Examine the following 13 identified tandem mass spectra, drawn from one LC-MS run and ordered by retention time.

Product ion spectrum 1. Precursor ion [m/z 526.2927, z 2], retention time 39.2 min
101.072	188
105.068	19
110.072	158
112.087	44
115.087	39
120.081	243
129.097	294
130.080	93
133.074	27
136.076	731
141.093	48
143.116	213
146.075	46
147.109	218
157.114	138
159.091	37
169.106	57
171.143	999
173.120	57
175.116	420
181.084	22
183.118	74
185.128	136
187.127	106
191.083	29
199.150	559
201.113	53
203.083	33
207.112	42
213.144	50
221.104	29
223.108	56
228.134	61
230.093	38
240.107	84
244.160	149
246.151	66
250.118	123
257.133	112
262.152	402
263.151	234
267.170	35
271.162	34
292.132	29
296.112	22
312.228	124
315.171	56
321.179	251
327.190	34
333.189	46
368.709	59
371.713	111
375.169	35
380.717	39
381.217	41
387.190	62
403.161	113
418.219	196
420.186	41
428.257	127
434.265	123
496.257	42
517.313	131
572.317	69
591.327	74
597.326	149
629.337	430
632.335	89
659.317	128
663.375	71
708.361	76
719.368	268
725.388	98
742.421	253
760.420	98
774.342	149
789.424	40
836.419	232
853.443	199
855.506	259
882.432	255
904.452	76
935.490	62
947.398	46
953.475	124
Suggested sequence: VVQQYLSSK
ID confidence: very strong, 99%
Runners-up: nothing close
Mods: none
Explained intensity: 20%
Species: Gallus gallus
Order not shown by the fragments: S7-K9
Marked peaks:
mz,ion
321.179,y(3)
434.265,y(4)
597.326,y(5)
725.388,y(6)
853.443,y(7)
708.361,y(6)-NH3
836.419,y(7)-NH3
418.219,y(7)-H2O^2+
935.490,y(8)-NH3
101.072,immonium Q
136.076,immonium Y
Further peaks fit a co-eluting peptide: NYDYYASR, charge 2, m/z 526.23; its peaks: y(2) 262.152, y(3) 333.189, y(4) 496.257, y(5) 659.317, y(6) 774.342

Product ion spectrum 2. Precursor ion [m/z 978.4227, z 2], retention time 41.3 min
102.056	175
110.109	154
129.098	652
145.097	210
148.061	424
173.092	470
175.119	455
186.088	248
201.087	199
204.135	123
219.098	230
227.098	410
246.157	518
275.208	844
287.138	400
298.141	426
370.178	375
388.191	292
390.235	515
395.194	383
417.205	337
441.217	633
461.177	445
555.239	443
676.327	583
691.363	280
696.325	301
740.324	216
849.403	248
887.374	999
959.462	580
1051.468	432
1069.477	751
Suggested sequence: TAEPPAENTSAPEAEQGGAE
ID confidence: strong, 90%
Runners-up: nothing close
Mods: none
Explained intensity: 41%
Order not shown by the fragments: T1-A2, E3-E7, N8-A11, P12-G18
Marked peaks:
mz,ion
148.061,y(1)
219.098,y(2)
887.374,y(9)
173.092,b(2)
696.325,b(7)
1069.477,b(11)
201.087,y(2)-H2O
1051.468,b(11)-H2O
145.097,a(2)
186.088,internal GGA
298.141,internal AEP
395.194,internal AEPP
555.239,internal PEAEQ
102.056,immonium E

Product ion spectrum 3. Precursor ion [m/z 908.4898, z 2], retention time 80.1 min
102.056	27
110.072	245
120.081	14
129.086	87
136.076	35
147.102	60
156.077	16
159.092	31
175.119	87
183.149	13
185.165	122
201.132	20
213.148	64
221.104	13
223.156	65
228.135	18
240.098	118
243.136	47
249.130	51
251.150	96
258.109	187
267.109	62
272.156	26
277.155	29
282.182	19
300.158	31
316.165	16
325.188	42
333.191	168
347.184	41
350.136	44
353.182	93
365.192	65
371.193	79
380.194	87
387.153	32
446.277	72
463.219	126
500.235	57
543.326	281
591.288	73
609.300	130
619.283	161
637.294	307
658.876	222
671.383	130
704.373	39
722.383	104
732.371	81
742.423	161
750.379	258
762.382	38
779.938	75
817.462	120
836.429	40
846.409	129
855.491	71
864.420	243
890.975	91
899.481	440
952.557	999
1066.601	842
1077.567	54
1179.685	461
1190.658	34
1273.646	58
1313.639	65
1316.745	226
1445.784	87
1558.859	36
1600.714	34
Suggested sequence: EQLEHLNPIAQPLASR
ID confidence: very strong, 99%
Runners-up: nothing close
Mods: none
Explained intensity: 83%
Species: Gallus gallus
Order not shown by the fragments: E1-Q2, P8-I9, A14-S15
Marked peaks:
mz,ion
175.119,y(1)
333.191,y(3)
446.277,y(4)
543.326,y(5)
671.383,y(6)
742.423,y(7)
952.557,y(9)
1066.601,y(10)
1179.685,y(11)
1316.745,y(12)
658.876,y(12)^2+
1445.784,y(13)
1558.859,y(14)
779.938,y(14)^2+
258.109,b(2)
371.193,b(3)
500.235,b(4)
637.294,b(5)
750.379,b(6)
864.420,b(7)
1273.646,b(11)
316.165,y(3)-NH3
240.098,b(2)-H2O
353.182,b(3)-H2O
619.283,b(5)-H2O
732.371,b(6)-H2O
846.409,b(7)-H2O
102.056,a(1)
609.300,a(5)
722.383,a(6)
836.429,a(7)
899.481,precursor-H2O^2+
223.156,internal HL-CO
228.135,internal LN
243.136,internal LE
251.150,internal HL
267.109,internal EH
282.182,internal PIA
325.188,internal LNP
365.192,internal HLN
380.194,internal LEH
110.072,immonium H

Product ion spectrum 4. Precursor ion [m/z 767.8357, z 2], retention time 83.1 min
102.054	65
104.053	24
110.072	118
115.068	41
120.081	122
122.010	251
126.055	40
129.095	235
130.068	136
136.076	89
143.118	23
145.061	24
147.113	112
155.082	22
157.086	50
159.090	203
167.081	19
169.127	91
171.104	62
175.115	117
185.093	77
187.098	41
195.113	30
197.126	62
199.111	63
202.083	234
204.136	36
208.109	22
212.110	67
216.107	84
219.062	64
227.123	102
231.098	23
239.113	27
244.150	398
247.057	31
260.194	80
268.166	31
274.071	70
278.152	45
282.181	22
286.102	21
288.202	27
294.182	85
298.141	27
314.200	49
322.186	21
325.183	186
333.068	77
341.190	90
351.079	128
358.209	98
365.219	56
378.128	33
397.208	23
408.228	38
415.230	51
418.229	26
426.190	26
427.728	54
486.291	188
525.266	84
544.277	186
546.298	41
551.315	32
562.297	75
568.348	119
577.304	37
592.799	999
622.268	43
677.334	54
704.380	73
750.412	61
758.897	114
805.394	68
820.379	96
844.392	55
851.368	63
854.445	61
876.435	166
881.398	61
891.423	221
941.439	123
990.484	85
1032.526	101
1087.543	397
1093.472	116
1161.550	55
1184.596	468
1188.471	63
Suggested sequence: NSC[Methylthio]PPVAEEFGNPK
ID confidence: very strong, 99%
Runners-up: nothing close
Mods: methylthio (MMTS) blocking on C3
Explained intensity: 41%
Species: Gallus gallus
Order not shown by the fragments: N1-S2, N12-P13
Marked peaks:
mz,ion
147.113,y(1)
358.209,y(3)
415.230,y(4)
562.297,y(5)
820.379,y(7)
891.423,y(8)
990.484,y(9)
1087.543,y(10)
544.277,y(10)^2+
1184.596,y(11)
592.799,y(11)^2+
202.083,b(2)
351.079,b(3)
333.068,b(3)-H2O
268.166,internal PVA
294.182,internal PPV
365.219,internal PPVA
397.208,internal PVAE
102.054,immonium E
120.081,immonium F

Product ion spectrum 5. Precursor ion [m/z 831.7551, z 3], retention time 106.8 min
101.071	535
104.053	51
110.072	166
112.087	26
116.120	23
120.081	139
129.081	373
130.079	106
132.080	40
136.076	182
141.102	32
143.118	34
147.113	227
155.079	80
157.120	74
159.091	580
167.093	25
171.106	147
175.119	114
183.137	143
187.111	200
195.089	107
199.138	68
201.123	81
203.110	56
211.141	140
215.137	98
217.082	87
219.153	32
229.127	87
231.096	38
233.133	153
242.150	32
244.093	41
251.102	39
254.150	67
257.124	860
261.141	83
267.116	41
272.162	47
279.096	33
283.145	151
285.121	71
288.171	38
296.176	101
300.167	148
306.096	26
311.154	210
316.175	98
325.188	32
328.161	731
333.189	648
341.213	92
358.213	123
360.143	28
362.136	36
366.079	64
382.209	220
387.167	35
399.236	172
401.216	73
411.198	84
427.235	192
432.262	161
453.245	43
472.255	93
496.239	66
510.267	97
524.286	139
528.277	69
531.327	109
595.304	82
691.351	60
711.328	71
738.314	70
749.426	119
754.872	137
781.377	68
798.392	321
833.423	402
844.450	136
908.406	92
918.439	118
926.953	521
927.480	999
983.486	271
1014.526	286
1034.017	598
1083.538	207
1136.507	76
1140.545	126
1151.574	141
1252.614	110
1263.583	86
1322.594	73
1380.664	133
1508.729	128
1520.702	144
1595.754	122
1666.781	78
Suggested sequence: AGQAVTIWASGAGATHSPPSDVVWK
ID confidence: very strong, 99%
Runners-up: nothing close
Mods: none
Explained intensity: 62%
Species: Gallus gallus
Order not shown by the fragments: A1-Q3, W8-A9, G11-A12, G13-A14, P18-D21
Marked peaks:
mz,ion
147.113,y(1)
333.189,y(2)
432.262,y(3)
531.327,y(4)
927.480,y(8)
1014.526,y(9)
1151.574,y(10)
1252.614,y(11)
1380.664,y(13)
1508.729,y(15)
754.872,y(15)^2+
1595.754,y(16)
798.392,y(16)^2+
926.953,y(18)^2+
983.486,y(19)^2+
1034.017,y(20)^2+
1083.538,y(21)^2+
257.124,b(3)
328.161,b(4)
427.235,b(5)
528.277,b(6)
918.439,y(18)-NH3^2+
510.267,b(6)-H2O
101.071,a(2)
229.127,a(3)
300.167,a(4)
399.236,a(5)
201.123,internal VT
215.137,internal TI
254.150,internal AVT-H2O
272.162,internal AVT
401.216,internal TIW
472.255,internal TIWA
496.239,internal PPSDV
595.304,internal PPSDVV
110.072,immonium H
159.091,immonium W

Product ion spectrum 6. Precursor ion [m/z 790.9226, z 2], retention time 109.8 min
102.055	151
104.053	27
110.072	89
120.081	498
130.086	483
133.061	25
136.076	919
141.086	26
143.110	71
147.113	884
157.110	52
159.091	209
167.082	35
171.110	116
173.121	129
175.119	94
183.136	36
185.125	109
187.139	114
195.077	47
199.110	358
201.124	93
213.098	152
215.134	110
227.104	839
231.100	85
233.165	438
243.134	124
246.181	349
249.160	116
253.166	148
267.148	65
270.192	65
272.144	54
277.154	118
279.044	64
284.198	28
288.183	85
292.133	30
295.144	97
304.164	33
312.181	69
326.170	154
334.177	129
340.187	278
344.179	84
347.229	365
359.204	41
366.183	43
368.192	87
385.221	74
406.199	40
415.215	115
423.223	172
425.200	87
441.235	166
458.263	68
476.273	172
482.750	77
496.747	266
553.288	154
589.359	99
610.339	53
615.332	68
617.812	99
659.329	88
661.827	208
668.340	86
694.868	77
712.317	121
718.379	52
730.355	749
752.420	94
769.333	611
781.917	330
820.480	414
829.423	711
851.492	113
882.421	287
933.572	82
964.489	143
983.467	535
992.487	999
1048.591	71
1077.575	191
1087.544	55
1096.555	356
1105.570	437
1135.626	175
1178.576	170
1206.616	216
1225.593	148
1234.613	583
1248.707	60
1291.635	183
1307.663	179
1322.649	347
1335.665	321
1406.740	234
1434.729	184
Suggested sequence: IRDMVDVYLETVK
ID confidence: very strong, 99%
Runners-up: nothing close
Mods: none
Explained intensity: 55%
Species: Gallus gallus
Order not shown by the fragments: I1-R2, M4-V5
Marked peaks:
mz,ion
147.113,y(1)
246.181,y(2)
347.229,y(3)
476.273,y(4)
589.359,y(5)
752.420,y(6)
851.492,y(7)
270.192,b(2)
385.221,b(3)
615.332,b(5)
730.355,b(6)
829.423,b(7)
415.215,b(7)^2+
992.487,b(8)
496.747,b(8)^2+
1105.570,b(9)
553.288,b(9)^2+
1234.613,b(10)
617.812,b(10)^2+
1335.665,b(11)
668.340,b(11)^2+
1434.729,b(12)
130.086,y(1)-NH3
458.263,y(4)-H2O
253.166,b(2)-NH3
368.192,b(3)-NH3
659.329,b(11)-H2O^2+
964.489,a(8)
1077.575,a(9)
1206.616,a(10)
1307.663,a(11)
1406.740,a(12)
781.917,precursor-H2O^2+
201.124,internal TV
231.100,internal ET
243.134,internal LE
249.160,internal YL-CO
277.154,internal YL
326.170,internal LET-H2O
344.179,internal LET
406.199,internal YLE
102.055,immonium E
104.053,immonium M
136.076,immonium Y
Further peaks fit a co-eluting peptide: FIPEITIGGTEYDK, charge 2, m/z 791.90; its peaks: y(6) 712.317, y(7) 769.333, y(8) 882.421, y(9) 983.467, y(10) 1096.555, y(11) 1225.593, y(12) 1322.649

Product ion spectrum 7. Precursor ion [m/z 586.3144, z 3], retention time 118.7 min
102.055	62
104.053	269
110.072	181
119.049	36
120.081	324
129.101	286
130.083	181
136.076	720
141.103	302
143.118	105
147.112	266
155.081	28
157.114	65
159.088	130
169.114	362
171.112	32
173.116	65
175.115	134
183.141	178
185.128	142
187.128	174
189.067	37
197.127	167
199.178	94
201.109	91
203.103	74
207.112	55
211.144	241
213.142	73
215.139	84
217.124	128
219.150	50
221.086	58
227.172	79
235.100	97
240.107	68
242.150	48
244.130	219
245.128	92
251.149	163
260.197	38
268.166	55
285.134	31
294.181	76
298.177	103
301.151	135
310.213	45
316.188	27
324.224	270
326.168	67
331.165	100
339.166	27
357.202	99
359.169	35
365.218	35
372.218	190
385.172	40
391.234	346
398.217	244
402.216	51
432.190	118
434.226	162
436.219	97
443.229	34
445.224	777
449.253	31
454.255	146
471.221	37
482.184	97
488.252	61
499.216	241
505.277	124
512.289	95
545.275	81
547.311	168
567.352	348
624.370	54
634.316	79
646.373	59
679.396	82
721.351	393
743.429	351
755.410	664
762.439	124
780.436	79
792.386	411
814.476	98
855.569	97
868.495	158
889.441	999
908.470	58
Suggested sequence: KDPLLMGIPASENPFK
ID confidence: very strong, 98%
Runners-up: nothing close
Mods: none
Explained intensity: 45%
Species: Gallus gallus
Order not shown by the fragments: K1-D2, P3-L5, M6-G7
Marked peaks:
mz,ion
147.112,y(1)
294.181,y(2)
391.234,y(3)
505.277,y(4)
634.316,y(5)
721.351,y(6)
792.386,y(7)
889.441,y(8)
445.224,y(8)^2+
244.130,b(2)
567.352,b(5)
755.410,b(7)
868.495,b(8)
129.101,y(1)-H2O
488.252,y(4)-NH3
436.219,y(8)-H2O^2+
268.166,internal GIP
359.169,internal NPF
385.172,internal PASE
499.216,internal PASEN
512.289,internal PLLMG
102.055,immonium E
104.053,immonium M
120.081,immonium F
Further peaks fit a co-eluting peptide: IHFPLATYAPVISAEK, charge 3, m/z 586.33; its peaks: b(2) 251.149, b(3) 398.217, y(4) 434.226, y(5) 547.311, y(6) 646.373, b(6) 679.396, y(7) 743.429, b(7) 780.436

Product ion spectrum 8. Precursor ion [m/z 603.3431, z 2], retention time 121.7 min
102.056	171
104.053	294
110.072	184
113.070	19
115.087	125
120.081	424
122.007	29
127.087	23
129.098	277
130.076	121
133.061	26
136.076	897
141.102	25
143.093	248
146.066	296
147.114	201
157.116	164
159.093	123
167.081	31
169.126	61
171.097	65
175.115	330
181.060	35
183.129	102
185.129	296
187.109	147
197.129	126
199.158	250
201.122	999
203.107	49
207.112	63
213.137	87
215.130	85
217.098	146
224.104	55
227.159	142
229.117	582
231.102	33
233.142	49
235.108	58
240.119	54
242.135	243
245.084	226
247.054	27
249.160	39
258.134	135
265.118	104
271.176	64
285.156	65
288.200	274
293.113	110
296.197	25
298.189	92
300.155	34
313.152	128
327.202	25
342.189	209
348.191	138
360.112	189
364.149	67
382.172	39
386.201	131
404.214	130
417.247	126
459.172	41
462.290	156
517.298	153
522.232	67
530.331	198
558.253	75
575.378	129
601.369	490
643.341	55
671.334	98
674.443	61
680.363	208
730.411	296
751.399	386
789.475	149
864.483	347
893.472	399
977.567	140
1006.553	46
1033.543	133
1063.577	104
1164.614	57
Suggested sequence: DIILAYLQEK
ID confidence: very strong, 99%
Runners-up: nothing close
Mods: none
Explained intensity: 32%
Species: Gallus gallus
Order not shown by the fragments: D1-I2, Q8-E9
Marked peaks:
mz,ion
147.114,y(1)
404.214,y(3)
517.298,y(4)
680.363,y(5)
751.399,y(6)
864.483,y(7)
977.567,y(8)
229.117,b(2)
386.201,y(3)-H2O
201.122,a(2)
348.191,internal LAY
102.056,immonium E
136.076,immonium Y
Further peaks fit a co-eluting peptide: AAVPSGASTGIYEALELR, charge 3, m/z 602.32; its peaks: y(3) 417.247, y(4) 530.331, y(5) 601.369, y(6) 730.411, y(7) 893.472, y(8) 1006.553, y(9) 1063.577

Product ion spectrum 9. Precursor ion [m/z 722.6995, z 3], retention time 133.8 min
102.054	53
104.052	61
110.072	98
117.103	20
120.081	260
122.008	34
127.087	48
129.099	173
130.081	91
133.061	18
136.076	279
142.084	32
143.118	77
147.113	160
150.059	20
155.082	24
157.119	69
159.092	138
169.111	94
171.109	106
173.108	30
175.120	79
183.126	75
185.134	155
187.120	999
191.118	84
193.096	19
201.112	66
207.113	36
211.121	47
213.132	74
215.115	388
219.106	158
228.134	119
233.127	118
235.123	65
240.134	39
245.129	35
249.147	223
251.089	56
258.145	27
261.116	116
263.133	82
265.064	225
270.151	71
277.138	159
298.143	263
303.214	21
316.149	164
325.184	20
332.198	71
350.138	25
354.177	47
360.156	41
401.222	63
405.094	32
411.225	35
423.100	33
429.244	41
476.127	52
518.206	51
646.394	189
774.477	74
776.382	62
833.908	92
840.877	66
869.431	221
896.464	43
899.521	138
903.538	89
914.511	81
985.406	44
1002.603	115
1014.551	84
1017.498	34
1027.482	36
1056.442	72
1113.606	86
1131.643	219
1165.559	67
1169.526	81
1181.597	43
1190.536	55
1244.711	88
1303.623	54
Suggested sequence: DVTIADC[Methylthio]GTIEVEKPFAIAK
ID confidence: very strong, 99%
Runners-up: nothing close
Mods: methylthio (MMTS) blocking on C7
Explained intensity: 25%
Order not shown by the fragments: D1-T3, D6-T9, P15-A19
Marked peaks:
mz,ion
147.113,y(1)
646.394,y(6)
774.477,y(7)
903.538,y(8)
1002.603,y(9)
1131.643,y(10)
1244.711,y(11)
833.908,y(15)^2+
869.431,y(16)^2+
316.149,b(3)
1017.498,y(19)-NH3^2+
298.143,b(3)-H2O
411.225,b(4)-H2O
332.198,internal FAI
423.100,internal DC[Methylthio]GT
102.054,immonium E
120.081,immonium F

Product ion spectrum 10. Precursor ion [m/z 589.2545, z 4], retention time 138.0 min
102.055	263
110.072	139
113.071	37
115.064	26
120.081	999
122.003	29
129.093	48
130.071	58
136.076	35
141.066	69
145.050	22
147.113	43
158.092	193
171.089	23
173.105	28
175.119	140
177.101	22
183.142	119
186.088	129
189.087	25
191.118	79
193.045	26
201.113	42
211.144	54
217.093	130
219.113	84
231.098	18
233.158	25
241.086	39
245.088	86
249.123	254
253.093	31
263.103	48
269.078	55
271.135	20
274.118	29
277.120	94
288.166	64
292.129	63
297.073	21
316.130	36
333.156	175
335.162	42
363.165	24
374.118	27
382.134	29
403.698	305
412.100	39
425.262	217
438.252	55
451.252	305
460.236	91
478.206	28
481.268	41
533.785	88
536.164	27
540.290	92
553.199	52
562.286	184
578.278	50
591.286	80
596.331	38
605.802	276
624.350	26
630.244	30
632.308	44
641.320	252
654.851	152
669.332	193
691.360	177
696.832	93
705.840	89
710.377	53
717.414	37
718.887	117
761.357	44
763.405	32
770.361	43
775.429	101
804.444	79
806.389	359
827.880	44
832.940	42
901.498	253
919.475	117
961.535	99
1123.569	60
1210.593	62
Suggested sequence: NAFAC[Methylthio]FDEEASGFIHEDHLR
ID confidence: very strong, 99%
Runners-up: nothing close
Mods: methylthio (MMTS) blocking on C5
Explained intensity: 60%
Order not shown by the fragments: N1-A2, A4-F6, G12-F13, H18-L19
Marked peaks:
mz,ion
175.119,y(1)
425.262,y(3)
540.290,y(4)
669.332,y(5)
806.389,y(6)
403.698,y(6)^2+
919.475,y(7)
460.236,y(7)^2+
1123.569,y(9)
562.286,y(9)^2+
1210.593,y(10)
605.802,y(10)^2+
641.320,y(11)^2+
705.840,y(12)^2+
770.361,y(13)^2+
827.880,y(14)^2+
186.088,b(2)
333.156,b(3)
632.308,y(11)-H2O^2+
696.832,y(12)-H2O^2+
761.357,y(13)-H2O^2+
316.130,b(3)-NH3
536.164,b(5)-NH3
158.092,a(2)
191.118,internal AF-CO
219.113,internal AF
253.093,internal DH
263.103,internal FD
269.078,internal C[Methylthio]F-CO
274.118,internal SGF-H2O
292.129,internal SGF
297.073,internal C[Methylthio]F
363.165,internal ASGF
374.118,internal DEE
382.134,internal HED
412.100,internal C[Methylthio]FD
102.055,immonium E
110.072,immonium H
120.081,immonium F

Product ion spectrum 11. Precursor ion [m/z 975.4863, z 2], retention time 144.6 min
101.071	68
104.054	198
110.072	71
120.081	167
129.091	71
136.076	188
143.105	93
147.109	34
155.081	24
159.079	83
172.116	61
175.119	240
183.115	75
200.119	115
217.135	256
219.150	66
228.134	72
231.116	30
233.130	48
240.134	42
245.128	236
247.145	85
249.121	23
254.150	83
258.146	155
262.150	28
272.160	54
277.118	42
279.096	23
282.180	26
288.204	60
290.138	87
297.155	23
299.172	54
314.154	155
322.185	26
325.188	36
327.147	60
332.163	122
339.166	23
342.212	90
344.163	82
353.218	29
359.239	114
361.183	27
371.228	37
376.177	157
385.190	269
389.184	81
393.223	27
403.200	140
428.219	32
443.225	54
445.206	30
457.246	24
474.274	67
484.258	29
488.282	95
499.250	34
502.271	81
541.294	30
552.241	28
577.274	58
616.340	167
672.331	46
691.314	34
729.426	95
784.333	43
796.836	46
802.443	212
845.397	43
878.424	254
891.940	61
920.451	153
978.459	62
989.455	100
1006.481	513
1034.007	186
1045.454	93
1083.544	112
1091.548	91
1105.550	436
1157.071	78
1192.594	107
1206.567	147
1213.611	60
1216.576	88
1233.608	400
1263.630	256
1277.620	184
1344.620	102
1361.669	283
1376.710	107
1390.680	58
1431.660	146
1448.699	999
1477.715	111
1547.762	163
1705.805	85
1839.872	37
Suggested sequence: MLSAVSQQVQC[Methylthio]IQEALR
ID confidence: very strong, 99%
Runners-up: nothing close
Mods: methylthio (MMTS) blocking on C11
Explained intensity: 57%
Species: Gallus gallus
Order not shown by the fragments: M1-L2
Marked peaks:
mz,ion
175.119,y(1)
288.204,y(2)
359.239,y(3)
488.282,y(4)
616.340,y(5)
729.426,y(6)
878.424,y(7)
1006.481,y(8)
1105.550,y(9)
1233.608,y(10)
1361.669,y(11)
1448.699,y(12)
1547.762,y(13)
245.128,b(2)
332.163,b(3)
403.200,b(4)
502.271,b(5)
342.212,y(3)-NH3
989.455,y(8)-NH3
1216.576,y(10)-NH3
672.331,y(11)-H2O^2+
1431.660,y(12)-NH3
314.154,b(3)-H2O
385.190,b(4)-H2O
484.258,b(5)-H2O
217.135,a(2)
474.274,a(5)
228.134,internal QV
240.134,internal SAV-H2O
254.150,internal LSA-H2O
258.146,internal SAV
272.160,internal LSA
371.228,internal LSAV
443.225,internal VSQQ
101.071,immonium Q
104.054,immonium M

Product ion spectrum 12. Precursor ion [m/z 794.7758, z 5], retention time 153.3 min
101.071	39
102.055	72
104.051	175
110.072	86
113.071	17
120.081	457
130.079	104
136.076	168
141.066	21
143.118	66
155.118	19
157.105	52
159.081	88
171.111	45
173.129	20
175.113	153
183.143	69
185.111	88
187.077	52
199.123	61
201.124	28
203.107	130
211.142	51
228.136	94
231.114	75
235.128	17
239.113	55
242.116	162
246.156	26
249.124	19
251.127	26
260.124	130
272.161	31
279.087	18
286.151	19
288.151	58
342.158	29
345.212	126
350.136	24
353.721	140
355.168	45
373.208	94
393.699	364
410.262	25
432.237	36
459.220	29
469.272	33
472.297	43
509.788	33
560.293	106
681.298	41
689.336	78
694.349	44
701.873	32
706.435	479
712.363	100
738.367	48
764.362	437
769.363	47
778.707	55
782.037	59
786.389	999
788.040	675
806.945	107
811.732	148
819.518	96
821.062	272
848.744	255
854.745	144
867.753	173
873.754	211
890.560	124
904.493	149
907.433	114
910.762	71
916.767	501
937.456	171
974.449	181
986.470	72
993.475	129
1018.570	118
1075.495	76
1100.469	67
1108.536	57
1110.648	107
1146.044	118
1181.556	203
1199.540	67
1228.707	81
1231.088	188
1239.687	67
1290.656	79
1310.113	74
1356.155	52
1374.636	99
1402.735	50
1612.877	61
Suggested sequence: ERPEISPPSDFEHTIHVGFDAVTGEFTGMPEQWAR
ID confidence: very strong, 99%
Runners-up: nothing close
Mods: none
Explained intensity: 54%
Species: Gallus gallus
Order not shown by the fragments: E1-R2, P3-S6, P7-D10, F11-D20, A34-R35
Marked peaks:
mz,ion
246.156,y(2)
432.237,y(3)
560.293,y(4)
689.336,y(5)
786.389,y(6)
393.699,y(6)^2+
459.220,y(7)^2+
974.449,y(8)
1075.495,y(9)
286.151,b(2)
712.363,b(6)
1108.536,b(10)
1146.044,b(20)^2+
764.362,b(20)^3+
1181.556,b(21)^2+
788.040,b(21)^3+
1231.088,b(22)^2+
821.062,b(22)^3+
854.745,b(23)^3+
873.754,b(24)^3+
1374.636,b(25)^2+
916.767,b(25)^3+
769.363,y(6)-NH3
694.349,b(6)-H2O
102.055,a(1)
143.118,internal AV-CO
171.111,internal AV
173.129,internal IS-CO
201.124,internal IS
231.114,internal FT-H2O
239.113,internal HT
249.124,internal FT
272.161,internal AVT
350.136,internal SDF
101.071,immonium Q
104.051,immonium M
110.072,immonium H
120.081,immonium F

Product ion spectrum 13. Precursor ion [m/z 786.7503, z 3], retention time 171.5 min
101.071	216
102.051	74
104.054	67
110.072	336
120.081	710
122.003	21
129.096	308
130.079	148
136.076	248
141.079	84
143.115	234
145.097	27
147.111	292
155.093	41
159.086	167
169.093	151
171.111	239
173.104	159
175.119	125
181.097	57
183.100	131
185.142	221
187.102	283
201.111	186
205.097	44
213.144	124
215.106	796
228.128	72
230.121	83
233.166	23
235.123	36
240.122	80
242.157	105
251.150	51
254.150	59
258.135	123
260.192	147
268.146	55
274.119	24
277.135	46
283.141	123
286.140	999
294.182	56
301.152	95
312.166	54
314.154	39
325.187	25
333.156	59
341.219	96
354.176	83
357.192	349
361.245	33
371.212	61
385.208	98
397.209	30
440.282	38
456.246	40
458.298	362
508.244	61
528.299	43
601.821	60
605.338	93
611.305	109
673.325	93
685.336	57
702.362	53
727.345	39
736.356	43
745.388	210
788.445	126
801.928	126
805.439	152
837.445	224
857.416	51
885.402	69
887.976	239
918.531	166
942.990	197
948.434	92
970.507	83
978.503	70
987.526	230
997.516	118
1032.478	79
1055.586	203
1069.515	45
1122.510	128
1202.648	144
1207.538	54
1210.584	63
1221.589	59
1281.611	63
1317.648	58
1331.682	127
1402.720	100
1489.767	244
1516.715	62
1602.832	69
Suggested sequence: VDAVAQTALSAEFHIEAFPTLK
ID confidence: very strong, 99%
Runners-up: nothing close
Mods: none
Explained intensity: 54%
Species: Gallus gallus
Order not shown by the fragments: V1-D2, E16-F18
Marked peaks:
mz,ion
147.111,y(1)
260.192,y(2)
361.245,y(3)
458.298,y(4)
805.439,y(7)
918.531,y(8)
1055.586,y(9)
528.299,y(9)^2+
1202.648,y(10)
601.821,y(10)^2+
1331.682,y(11)
1402.720,y(12)
1489.767,y(13)
745.388,y(13)^2+
1602.832,y(14)
801.928,y(14)^2+
837.445,y(15)^2+
887.976,y(16)^2+
987.526,y(18)^2+
215.106,b(2)
286.140,b(3)
385.208,b(4)
456.246,b(5)
440.282,y(4)-H2O
294.182,y(5)-H2O^2+
942.990,y(17)-H2O^2+
978.503,y(18)-H2O^2+
171.111,internal AV
251.150,internal HI
283.141,internal AQT-H2O
301.152,internal AQT
101.071,immonium Q
110.072,immonium H
120.081,immonium F

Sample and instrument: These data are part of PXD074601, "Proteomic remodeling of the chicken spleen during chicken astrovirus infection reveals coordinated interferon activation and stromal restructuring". Species sampled: Gallus gallus. The sample: strain: specific-pathogen-free White Leghorn; material: spleen; time: 4 days post-infection. Enzyme: trypsin. The data come from Q Exactive.